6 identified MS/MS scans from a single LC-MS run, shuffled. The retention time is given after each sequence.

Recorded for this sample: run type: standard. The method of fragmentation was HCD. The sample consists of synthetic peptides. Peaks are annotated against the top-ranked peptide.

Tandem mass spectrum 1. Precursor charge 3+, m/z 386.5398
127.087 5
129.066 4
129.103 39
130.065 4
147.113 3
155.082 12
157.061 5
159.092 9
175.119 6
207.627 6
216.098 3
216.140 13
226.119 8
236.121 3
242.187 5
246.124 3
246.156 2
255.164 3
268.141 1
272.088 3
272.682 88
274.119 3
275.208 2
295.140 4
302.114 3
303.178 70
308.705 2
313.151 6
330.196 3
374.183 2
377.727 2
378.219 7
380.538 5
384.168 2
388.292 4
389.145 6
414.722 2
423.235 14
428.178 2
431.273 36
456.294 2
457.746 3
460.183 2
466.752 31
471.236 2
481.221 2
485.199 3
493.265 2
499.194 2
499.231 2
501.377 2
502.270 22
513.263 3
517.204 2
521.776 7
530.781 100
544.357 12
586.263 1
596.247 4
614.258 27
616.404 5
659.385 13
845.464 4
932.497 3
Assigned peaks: 175.119 [y1], 246.156 [y2], 303.178 [y3], 431.273 [y4], 216.140 [y4 2+], 544.357 [y5], 272.682 [y5 2+], 659.385 [y6], 330.196 [y6 2+], 845.464 [y7], 423.235 [y7 2+], 932.497 [y8], 466.752 [y8 2+], 502.270 [y9 2+], 530.781 [y10 2+], 155.082 [b2], 226.119 [b3], 313.151 [b4], 499.231 [b5], 614.258 [b6], 207.627 [y4-NH3 2+], 414.722 [y7-NH3 2+], 457.746 [y8-H2O 2+], 493.265 [y9-H2O 2+], 521.776 [y10-H2O 2+], 295.140 [b4-H2O], 481.221 [b5-H2O], 596.247 [b6-H2O], 127.087 [a2], 471.236 [a5], 586.263 [a6], 380.538 [precursor-H2O 3+], 129.066 [int(GA)], 216.098 [int(GAS)], 242.187 [int(LK)], 246.124 [int(SW-CO)], 274.119 [int(SW)], 302.114 [int(WD)], 389.145 [int(SWD)], 460.183 [int(ASWD)], 159.092 [immonium W]
Peptide: PGASWDLKGAR [confident]
RT (min): 25.0

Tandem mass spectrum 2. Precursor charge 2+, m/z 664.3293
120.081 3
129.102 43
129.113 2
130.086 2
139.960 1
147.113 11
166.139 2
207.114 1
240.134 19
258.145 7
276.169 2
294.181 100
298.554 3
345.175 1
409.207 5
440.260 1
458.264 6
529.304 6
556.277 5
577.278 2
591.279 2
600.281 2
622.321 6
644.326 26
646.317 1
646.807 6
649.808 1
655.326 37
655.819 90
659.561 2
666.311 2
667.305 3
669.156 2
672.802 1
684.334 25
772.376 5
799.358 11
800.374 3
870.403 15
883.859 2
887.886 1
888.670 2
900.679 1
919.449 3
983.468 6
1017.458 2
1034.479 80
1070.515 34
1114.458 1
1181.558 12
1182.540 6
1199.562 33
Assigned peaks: 147.113 [y1], 294.181 [y2], 409.207 [y3], 556.277 [y4], 684.334 [y5], 799.358 [y6], 870.403 [y7], 983.468 [y8], 1070.515 [y9], 1199.562 [y10], 600.281 [y10 2+], 258.145 [b2], 345.175 [b3], 458.264 [b4], 529.304 [b5], 644.326 [b6], 772.376 [b7], 919.449 [b8], 1034.479 [b9], 1181.558 [b10], 591.279 [b10 2+], 129.102 [y1-H2O], 130.086 [y1-NH3], 276.169 [y2-H2O], 666.311 [y5-H2O], 667.305 [y5-NH3], 1182.540 [y10-NH3], 240.134 [b2-H2O], 1017.458 [b9-NH3], 655.326 [precursor-H2O 2+], 655.819 [precursor-NH3 2+], 120.081 [immonium F]
Peptide: KESLADQFDFK [confident]
RT (min): 35.2

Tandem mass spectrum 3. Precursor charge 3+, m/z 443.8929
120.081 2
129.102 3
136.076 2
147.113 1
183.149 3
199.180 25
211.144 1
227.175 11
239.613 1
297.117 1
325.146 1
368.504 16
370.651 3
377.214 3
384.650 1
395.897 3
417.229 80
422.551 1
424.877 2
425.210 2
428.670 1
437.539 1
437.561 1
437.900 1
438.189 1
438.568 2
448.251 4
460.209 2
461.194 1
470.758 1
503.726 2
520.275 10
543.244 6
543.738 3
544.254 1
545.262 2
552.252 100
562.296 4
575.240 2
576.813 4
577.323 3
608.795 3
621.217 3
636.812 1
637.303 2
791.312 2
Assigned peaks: 147.113 [y1], 438.189 [y3], 575.240 [y4], 791.312 [y6], 460.209 [y7 2+], 503.726 [y8 2+], 552.252 [y9 2+], 368.504 [y9 3+], 608.795 [y10 2+], 227.175 [b2], 129.102 [y1-H2O], 543.244 [y9-H2O 2+], 543.738 [y9-NH3 2+], 199.180 [a2], 183.149 [int(LP-CO)], 211.144 [int(LP)]
Peptide: LLPSKTDHC[Carbamidomethyl]MK [confident]
RT (min): 15.5

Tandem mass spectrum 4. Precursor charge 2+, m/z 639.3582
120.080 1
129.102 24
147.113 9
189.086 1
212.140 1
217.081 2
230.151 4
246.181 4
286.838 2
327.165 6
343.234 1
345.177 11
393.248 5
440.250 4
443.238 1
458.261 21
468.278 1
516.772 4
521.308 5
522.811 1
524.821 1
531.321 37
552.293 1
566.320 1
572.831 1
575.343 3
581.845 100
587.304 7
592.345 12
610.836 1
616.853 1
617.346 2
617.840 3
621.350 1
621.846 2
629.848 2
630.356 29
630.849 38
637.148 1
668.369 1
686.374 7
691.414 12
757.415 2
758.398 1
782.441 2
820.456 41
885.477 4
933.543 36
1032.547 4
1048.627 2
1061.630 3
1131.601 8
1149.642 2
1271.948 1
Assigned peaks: 147.113 [y1], 246.181 [y2], 393.248 [y3], 521.308 [y4], 592.345 [y5], 691.414 [y6], 820.456 [y7], 933.543 [y8], 1061.630 [y9], 531.321 [y9 2+], 581.845 [y10 2+], 217.081 [b2], 345.177 [b3], 458.261 [b4], 587.304 [b5], 686.374 [b6], 757.415 [b7], 443.238 [b8 2+], 516.772 [b9 2+], 1131.601 [b10], 129.102 [y1-H2O], 522.811 [y9-NH3 2+], 327.165 [b3-H2O], 440.250 [b4-H2O], 189.086 [a2], 630.356 [precursor-H2O 2+], 630.849 [precursor-NH3 2+], 212.140 [int(TK-H2O)], 230.151 [int(TK)], 343.234 [int(TKI)], 120.080 [immonium F]
Peptide: DTKIEVAQFVK [confident]
RT (min): 35.9

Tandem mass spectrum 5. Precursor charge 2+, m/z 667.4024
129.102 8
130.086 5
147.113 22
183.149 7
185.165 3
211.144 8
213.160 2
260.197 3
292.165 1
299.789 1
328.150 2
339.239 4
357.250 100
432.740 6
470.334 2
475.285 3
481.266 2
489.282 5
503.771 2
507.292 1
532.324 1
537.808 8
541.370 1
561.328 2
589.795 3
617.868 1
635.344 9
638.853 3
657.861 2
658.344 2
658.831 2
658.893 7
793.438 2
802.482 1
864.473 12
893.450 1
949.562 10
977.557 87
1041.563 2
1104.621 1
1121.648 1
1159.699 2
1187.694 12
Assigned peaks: 147.113 [y1], 260.197 [y2], 357.250 [y3], 470.334 [y4], 541.370 [y5], 802.482 [y7], 1121.648 [y9], 561.328 [y9 2+], 617.868 [y10 2+], 213.160 [b2], 532.324 [b4], 793.438 [b6], 864.473 [b7], 432.740 [b7 2+], 977.557 [b8], 489.282 [b8 2+], 537.808 [b9 2+], 1187.694 [b10], 129.102 [y1-H2O], 130.086 [y1-NH3], 339.239 [y3-H2O], 1104.621 [y9-NH3], 185.165 [a2], 949.562 [a8], 1159.699 [a10], 658.893 [precursor-NH3 2+], 183.149 [int(IP-CO)], 211.144 [int(IP)]
Peptide: VIYRFNAIPIK [confident]
RT (min): 38.5

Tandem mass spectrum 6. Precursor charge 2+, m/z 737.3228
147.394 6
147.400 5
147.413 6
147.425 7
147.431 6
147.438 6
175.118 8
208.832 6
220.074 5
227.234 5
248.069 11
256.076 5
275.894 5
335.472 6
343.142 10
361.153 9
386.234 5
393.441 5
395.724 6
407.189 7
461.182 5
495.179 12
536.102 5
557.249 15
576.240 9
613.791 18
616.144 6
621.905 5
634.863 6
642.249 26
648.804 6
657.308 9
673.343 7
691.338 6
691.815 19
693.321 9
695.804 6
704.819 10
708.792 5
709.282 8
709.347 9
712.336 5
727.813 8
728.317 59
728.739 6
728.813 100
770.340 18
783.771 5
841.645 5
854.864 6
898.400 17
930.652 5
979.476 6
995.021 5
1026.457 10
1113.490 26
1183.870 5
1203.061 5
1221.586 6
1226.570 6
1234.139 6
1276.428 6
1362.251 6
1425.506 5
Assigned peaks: 175.118 [y1], 495.179 [y3], 642.249 [y4], 770.340 [y5], 898.400 [y6], 1026.457 [y7], 1113.490 [y8], 557.249 [y8 2+], 1226.570 [y9], 613.791 [y9 2+], 657.308 [y10 2+], 248.069 [b2], 361.153 [b3], 576.240 [b5], 343.142 [b3-H2O], 220.074 [a2], 728.317 [precursor-H2O 2+], 728.813 [precursor-NH3 2+]
Peptide: C[Carbamidomethyl]SLSQQKFC[Carbamidomethyl]C[Carbamidomethyl]R [confident]
RT (min): 19.7